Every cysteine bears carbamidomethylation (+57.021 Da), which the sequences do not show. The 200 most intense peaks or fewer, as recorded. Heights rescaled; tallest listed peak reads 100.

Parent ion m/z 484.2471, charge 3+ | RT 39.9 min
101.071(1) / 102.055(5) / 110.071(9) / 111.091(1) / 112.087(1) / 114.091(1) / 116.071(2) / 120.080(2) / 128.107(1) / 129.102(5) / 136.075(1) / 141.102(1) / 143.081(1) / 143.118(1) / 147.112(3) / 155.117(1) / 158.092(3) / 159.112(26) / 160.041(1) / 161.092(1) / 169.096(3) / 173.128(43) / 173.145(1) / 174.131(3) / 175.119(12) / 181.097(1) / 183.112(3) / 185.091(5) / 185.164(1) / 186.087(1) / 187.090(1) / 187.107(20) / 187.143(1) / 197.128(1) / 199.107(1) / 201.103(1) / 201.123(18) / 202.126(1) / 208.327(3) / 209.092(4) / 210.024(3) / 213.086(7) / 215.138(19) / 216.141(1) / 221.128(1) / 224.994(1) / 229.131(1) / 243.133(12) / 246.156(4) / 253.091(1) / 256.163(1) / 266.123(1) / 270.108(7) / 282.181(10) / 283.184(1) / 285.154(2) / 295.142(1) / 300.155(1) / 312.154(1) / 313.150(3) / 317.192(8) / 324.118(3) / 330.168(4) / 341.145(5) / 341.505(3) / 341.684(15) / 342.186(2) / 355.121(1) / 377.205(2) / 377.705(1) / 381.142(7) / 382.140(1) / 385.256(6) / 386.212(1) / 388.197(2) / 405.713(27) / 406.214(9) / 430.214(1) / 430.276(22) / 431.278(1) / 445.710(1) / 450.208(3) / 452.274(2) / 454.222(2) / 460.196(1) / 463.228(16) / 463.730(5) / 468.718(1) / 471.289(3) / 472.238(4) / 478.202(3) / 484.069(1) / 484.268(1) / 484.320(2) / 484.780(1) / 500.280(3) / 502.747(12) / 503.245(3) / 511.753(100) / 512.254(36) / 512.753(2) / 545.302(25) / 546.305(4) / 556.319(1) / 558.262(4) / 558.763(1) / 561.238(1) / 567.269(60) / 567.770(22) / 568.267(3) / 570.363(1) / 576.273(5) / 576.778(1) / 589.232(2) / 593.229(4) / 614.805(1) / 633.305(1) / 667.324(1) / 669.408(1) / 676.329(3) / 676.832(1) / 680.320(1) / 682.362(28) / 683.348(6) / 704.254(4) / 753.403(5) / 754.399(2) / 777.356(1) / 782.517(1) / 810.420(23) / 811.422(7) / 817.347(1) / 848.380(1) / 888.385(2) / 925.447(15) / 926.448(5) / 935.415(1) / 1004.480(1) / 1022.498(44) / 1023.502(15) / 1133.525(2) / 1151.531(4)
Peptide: VSIEPDGAHDLAAR
Estimated probability: 0.99
Competing matches: none found
Chemical formula: C61H99N19O22 | Calculated mass: 1449.7212 Da | Mass error: -1.2 ppm | Bond coverage: 13 of 13 | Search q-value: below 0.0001 | Protein match: Pyridoxamine 5'-phosphate oxidase (RAM_14620, A0A9R0NVI1) | Position in protein: 81-94 | Precursor neutral mass: 1449.719 Da | Residues the ladder does not order: none
Annotation: 102.055 -> imm. E; 110.071 -> imm. H; 112.087 -> imm. R-NH3; 143.081 -> AA internal; 158.092 -> y1-NH3; 159.112 -> a2; 169.096 -> b2-H2O; 173.128 -> SI-CO internal; 174.131 -> SI-CO internal 13C; 175.119 -> y1; 183.112 -> SI-H2O internal; 185.091 -> PD-CO internal; 187.107 -> b2; 201.123 -> SI internal; 202.126 -> SI internal 13C; 213.086 -> PD internal; 215.138 -> IE-CO internal; 216.141 -> IE-CO internal 13C; 229.131 -> y2-NH3; 243.133 -> IE internal; 246.156 -> y2; 253.091 -> HD internal; 256.163 -> LAA internal; 266.123 -> GAH internal; 270.108 -> PDG internal; 282.181 -> b3-H2O; 283.184 -> b3-H2O 13C; 300.155 -> DLA internal; 312.154 -> SIE-H2O internal; 317.192 -> y3; 330.168 -> SIE internal; 341.145 -> PDGA internal; 341.684 -> y6++; 342.186 -> y6++ 13C; 377.205 -> y7++; 377.705 -> y7++ 13C; 405.713 -> y8++; 406.214 -> y8++ 13C; 430.276 -> y4; 431.278 -> y4 13C; 454.222 -> y9-H2O++; 463.228 -> y9++; 463.730 -> y9++ 13C; 478.202 -> PDGAH internal; 502.747 -> y10-H2O++; 503.245 -> y10-H2O++ 13C; 511.753 -> y10++; 512.254 -> y10++ 13C; 512.753 -> y10++ 13C2; 545.302 -> y5; 546.305 -> y5 13C; 567.269 -> y11-H2O++; 567.770 -> y11-H2O++ 13C; 568.267 -> y11-H2O++ 13C2; 576.273 -> y11++; 576.778 -> y11++ 13C; 593.229 -> PDGAHD internal; 667.324 -> y13-H2O++; 676.329 -> y13++; 676.832 -> y13++ 13C; 680.320 -> b7-H2O; 682.362 -> y6; 753.403 -> y7; 754.399 -> y7 13C; 810.420 -> y8; 811.422 -> y8 13C; 925.447 -> y9; 926.448 -> y9 13C; 1004.480 -> y10-H2O; 1022.498 -> y10; 1023.502 -> y10 13C; 1133.525 -> y11-H2O; 1151.531 -> y11

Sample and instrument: Biological source: Amycolatopsis mediterranei S699. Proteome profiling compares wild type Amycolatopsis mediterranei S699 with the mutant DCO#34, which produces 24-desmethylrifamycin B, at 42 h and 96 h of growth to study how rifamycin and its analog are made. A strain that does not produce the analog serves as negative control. Sample conditions: material: cells. Enzyme used for proteolysis: trypsin. What were the spectra measured on? Q Exactive.